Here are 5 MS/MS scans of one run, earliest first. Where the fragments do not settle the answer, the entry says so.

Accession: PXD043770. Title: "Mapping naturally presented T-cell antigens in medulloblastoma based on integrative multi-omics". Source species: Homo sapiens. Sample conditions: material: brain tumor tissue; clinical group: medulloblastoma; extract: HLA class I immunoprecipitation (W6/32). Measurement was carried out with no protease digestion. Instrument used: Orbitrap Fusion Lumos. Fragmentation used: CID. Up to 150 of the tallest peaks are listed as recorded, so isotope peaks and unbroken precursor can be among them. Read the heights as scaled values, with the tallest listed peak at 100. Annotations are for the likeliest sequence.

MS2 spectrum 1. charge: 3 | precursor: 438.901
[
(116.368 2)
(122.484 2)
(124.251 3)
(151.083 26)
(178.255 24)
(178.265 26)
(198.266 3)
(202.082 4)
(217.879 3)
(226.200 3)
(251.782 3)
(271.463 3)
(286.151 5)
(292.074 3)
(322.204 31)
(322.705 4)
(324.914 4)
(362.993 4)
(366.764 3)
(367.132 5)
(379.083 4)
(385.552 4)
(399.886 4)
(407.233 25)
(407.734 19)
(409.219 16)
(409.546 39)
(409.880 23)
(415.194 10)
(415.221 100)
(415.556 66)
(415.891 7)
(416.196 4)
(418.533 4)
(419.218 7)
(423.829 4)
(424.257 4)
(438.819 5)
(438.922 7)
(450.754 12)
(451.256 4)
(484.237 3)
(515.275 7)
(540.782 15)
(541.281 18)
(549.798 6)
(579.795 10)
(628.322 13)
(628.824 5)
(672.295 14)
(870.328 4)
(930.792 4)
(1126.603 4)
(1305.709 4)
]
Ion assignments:
| m/z | ion |
|---|---|
| 322.204 | y5++ |
| 450.754 | y7++ |
| 515.275 | y8++ |
| 579.795 | y9++ |
| 286.151 | b2 |
| 415.194 | b3 |
| 672.295 | b5 |
| 484.237 | b7-NH3++ |
| 540.782 | b8-NH3++ |
| 322.705 | y5++ isotope |
| 451.256 | y7++ isotope |
| 541.281 | b8-NH3++ isotope |
Best candidate: REEQERRLQA (0.90)
Chemical formula: C52H91N21O19; Theoretical neutral mass: 1313.6800 Da

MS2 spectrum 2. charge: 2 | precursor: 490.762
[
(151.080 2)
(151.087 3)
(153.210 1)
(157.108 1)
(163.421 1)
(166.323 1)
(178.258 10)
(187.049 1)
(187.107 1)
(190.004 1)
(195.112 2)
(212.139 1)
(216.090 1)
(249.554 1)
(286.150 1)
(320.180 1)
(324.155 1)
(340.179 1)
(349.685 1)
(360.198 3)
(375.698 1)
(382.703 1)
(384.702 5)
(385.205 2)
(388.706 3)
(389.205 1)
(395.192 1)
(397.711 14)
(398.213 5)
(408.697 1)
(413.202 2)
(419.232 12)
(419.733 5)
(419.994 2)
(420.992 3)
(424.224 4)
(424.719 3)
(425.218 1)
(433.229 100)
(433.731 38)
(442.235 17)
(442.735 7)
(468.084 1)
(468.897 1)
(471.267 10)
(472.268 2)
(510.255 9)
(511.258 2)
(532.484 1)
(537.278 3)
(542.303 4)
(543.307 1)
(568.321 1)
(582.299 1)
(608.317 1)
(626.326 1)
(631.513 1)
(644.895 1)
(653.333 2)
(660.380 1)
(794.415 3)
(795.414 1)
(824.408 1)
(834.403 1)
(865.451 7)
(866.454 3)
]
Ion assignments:
| m/z | ion |
|---|---|
| 413.202 | y4 |
| 510.255 | y5 |
| 286.150 | b2 |
| 471.267 | b4 |
| 568.321 | b5 |
| 320.180 | b6++ |
| 384.702 | b7++ |
| 865.451 | b8 |
| 433.229 | b8++ |
| 195.112 | y2-H2O |
| 324.155 | y3-H2O |
| 395.192 | y4-H2O |
| 375.698 | b7-H2O++ |
| 424.224 | b8-H2O++ |
| 424.719 | b8-NH3++ |
| 385.205 | b7++ isotope |
| 425.218 | b8-NH3++ isotope |
| 433.731 | b8++ isotope |
| 472.268 | b4 isotope |
| 511.258 | y5 isotope |
| 866.454 | b8 isotope |
Best candidate: ERGKPAEPP (0.80) / other (0.20)

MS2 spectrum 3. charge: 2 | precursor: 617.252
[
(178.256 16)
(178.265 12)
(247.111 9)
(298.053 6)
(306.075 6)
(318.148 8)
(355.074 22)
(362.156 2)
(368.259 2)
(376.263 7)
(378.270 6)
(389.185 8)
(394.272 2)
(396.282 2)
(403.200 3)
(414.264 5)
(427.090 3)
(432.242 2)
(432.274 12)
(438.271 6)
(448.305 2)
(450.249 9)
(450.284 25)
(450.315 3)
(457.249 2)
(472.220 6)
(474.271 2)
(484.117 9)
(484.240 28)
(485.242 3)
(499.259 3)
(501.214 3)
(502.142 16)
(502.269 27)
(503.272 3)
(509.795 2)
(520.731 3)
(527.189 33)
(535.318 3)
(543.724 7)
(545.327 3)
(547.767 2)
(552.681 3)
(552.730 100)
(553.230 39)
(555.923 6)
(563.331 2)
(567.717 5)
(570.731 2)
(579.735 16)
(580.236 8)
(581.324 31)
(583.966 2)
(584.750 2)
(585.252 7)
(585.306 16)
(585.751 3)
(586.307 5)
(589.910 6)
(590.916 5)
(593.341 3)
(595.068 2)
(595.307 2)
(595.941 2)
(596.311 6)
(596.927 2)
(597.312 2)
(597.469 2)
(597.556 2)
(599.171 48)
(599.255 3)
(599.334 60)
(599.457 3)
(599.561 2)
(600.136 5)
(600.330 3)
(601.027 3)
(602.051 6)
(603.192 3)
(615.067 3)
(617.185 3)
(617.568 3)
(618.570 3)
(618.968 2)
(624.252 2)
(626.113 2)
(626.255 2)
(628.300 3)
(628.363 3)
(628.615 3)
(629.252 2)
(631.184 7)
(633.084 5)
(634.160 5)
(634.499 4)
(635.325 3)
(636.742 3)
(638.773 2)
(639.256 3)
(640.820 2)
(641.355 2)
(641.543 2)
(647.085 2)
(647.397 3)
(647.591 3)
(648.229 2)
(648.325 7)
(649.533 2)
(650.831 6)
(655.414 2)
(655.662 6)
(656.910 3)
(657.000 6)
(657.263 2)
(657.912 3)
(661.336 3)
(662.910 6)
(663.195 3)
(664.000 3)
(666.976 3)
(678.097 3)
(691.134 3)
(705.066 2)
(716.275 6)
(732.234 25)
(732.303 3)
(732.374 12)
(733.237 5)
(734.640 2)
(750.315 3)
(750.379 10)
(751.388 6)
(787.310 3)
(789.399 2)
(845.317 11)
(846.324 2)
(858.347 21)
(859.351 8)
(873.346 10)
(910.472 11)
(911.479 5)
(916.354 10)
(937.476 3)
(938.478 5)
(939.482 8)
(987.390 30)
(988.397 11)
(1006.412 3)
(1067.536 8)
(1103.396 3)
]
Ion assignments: none
Best candidate: no peptide assigned

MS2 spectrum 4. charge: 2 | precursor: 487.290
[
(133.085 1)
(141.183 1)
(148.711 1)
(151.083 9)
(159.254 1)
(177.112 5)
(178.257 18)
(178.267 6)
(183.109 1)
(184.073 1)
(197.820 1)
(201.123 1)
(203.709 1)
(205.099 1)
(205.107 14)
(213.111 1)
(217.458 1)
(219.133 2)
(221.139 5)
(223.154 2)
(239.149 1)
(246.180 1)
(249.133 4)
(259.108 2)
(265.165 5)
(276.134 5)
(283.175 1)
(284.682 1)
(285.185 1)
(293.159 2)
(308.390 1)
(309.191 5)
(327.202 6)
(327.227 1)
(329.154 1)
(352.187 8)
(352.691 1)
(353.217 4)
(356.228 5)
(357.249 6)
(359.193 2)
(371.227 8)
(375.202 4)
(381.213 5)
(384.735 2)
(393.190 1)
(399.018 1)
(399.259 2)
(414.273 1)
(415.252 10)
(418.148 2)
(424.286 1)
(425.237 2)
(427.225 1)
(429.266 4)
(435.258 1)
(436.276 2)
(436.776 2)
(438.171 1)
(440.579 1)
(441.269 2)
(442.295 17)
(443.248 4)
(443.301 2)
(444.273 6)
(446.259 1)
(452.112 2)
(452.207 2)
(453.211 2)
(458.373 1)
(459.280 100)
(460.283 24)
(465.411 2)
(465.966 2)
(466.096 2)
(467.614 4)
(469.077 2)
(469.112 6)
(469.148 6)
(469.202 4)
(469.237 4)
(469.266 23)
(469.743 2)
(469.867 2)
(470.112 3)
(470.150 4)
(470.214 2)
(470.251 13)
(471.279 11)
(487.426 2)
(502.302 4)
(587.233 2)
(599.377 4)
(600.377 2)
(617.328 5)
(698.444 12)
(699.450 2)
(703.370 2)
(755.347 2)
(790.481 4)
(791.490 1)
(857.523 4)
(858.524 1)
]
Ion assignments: none
Best candidate: no confident match

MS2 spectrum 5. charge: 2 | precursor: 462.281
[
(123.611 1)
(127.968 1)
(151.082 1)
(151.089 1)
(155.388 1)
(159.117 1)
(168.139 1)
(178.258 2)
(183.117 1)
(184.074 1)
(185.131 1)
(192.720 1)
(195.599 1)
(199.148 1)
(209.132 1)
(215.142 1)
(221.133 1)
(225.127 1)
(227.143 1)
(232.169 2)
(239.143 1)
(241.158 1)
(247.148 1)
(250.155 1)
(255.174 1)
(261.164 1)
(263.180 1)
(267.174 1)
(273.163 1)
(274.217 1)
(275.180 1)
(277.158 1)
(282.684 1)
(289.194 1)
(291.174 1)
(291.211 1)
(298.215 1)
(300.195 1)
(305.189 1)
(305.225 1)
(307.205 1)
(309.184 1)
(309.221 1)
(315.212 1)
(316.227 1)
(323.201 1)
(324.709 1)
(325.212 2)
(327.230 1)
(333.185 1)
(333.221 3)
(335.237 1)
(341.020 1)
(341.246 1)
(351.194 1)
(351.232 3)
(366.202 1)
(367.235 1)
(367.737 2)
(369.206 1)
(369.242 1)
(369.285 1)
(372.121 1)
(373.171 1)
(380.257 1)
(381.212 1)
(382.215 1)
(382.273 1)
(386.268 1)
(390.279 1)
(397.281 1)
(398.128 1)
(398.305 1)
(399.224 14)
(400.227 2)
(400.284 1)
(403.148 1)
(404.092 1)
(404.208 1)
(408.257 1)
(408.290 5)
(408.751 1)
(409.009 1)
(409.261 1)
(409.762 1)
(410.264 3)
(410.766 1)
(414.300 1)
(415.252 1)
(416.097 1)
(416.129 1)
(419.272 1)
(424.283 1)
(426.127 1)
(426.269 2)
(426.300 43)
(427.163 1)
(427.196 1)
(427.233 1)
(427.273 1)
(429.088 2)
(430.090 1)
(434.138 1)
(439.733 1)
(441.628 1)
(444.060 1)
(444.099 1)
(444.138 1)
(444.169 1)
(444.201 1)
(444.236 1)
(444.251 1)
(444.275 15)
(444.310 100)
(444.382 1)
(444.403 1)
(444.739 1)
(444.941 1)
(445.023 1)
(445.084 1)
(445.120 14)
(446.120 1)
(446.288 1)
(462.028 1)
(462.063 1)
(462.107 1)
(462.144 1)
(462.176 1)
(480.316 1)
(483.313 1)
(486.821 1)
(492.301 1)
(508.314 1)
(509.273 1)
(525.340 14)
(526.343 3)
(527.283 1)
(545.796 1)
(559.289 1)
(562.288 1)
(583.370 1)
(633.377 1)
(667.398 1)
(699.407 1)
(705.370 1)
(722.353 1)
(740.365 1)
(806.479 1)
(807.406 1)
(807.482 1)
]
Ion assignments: none
Best candidate: none found